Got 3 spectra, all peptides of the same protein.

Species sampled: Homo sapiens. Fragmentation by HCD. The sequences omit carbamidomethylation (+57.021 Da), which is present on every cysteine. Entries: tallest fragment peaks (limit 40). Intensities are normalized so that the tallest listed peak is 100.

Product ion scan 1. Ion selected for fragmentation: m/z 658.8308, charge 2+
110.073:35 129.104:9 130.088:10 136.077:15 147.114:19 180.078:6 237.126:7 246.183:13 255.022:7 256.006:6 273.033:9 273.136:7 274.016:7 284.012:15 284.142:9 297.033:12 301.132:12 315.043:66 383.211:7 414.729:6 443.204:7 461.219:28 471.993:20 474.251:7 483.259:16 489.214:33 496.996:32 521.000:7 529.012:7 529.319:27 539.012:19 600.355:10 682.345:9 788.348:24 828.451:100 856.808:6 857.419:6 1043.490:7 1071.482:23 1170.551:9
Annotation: 828.45 -> y_7 | 110.07 -> imm(H) | 489.21 -> b_4 | 461.22 -> a_4 | 529.32 -> y_4 | 788.35 -> b_7 | 1071.48 -> b_9 | 147.11 -> y_1 | 483.26 -> y_8^2 | 136.08 -> imm(Y) | 246.18 -> y_2 | 301.13 -> int. YH | 130.09 -> y_1-17 | 600.36 -> y_5 | 129.10 -> y_1-18 | 1170.55 -> b_10 | 284.14 -> int. PW | 682.35 -> int. PMAPWV | 1043.49 -> a_9 | 273.14 -> int. YH-28 | 383.21 -> int. PWV | 443.20 -> b_8^2 | 414.73 -> y_7^2
Sequences that fit:
#1 STYHPMAPWVK (99%)

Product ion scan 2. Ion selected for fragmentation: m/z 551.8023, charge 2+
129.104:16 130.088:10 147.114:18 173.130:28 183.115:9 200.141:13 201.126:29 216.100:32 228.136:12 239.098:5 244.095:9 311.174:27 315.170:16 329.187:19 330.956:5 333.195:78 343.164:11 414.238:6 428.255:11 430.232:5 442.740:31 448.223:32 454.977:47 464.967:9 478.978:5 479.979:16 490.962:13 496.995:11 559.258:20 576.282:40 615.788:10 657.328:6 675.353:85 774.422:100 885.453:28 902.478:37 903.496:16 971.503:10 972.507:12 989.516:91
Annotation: 774.42 -> y_6 | 989.52 -> y_8 | 675.35 -> y_5 | 333.20 -> y_2 | 576.28 -> y_4 | 902.48 -> y_7 | 448.22 -> y_3 | 216.10 -> int. SQ | 442.74 -> y_7-18^2 | 201.13 -> b_2 | 885.45 -> y_7-17 | 173.13 -> a_2 | 311.17 -> b_3-18 | 559.26 -> y_4-17 | 329.19 -> b_3 | 147.11 -> y_1 | 129.10 -> y_1-18 | 315.17 -> int. SQV | 200.14 -> int. QV-28 | 972.51 -> y_8-18 iso1 | 228.14 -> int. QV | 343.16 -> int. VQD | 428.26 -> b_4 | 130.09 -> y_1-17 | 971.50 -> y_8-18 | 183.12 -> b_2-18 | 244.10 -> int. QD | 414.24 -> int. SQVV
Sequences that fit:
#1 ISQVVQDWK (99%)

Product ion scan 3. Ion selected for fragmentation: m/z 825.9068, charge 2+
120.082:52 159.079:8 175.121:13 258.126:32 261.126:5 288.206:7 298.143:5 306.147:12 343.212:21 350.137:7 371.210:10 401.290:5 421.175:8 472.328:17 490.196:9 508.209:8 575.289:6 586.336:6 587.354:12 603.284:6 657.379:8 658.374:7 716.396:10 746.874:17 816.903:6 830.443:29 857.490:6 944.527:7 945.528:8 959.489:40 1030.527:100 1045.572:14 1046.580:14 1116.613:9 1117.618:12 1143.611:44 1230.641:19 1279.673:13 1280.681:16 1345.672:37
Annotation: 1030.53 -> y_9 | 120.08 -> imm(F) | 1143.61 -> y_10 | 959.49 -> y_8 | 1345.67 -> y_12 | 830.44 -> y_7 | 1230.64 -> y_11 | 472.33 -> y_4 | 746.87 -> y_13^2 | 175.12 -> y_1 | 306.15 -> b_3 | 587.35 -> y_5 | 716.40 -> y_6 | 490.20 -> b_5-18 | 508.21 -> b_5 | 421.18 -> b_4 | 159.08 -> b_2 | 350.14 -> int. FN(deam)S | 288.21 -> y_2 | 816.90 -> precursor-18^2 | 603.28 -> b_6-18 | 401.29 -> y_3
Sequences that fit:
#1 TGFN(deam)SIAENEDALLR (99%)

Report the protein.
Neuronal acetylcholine receptor subunit beta-3 (CHRNB3, Q05901).

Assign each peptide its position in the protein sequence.
TGFNSIAENEDALLR (20-34), STYHPMAPWVK (326-336), ISQVVQDWK (412-420).

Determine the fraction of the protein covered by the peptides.
The peptides include 35 of the 458 residues of the protein (8%).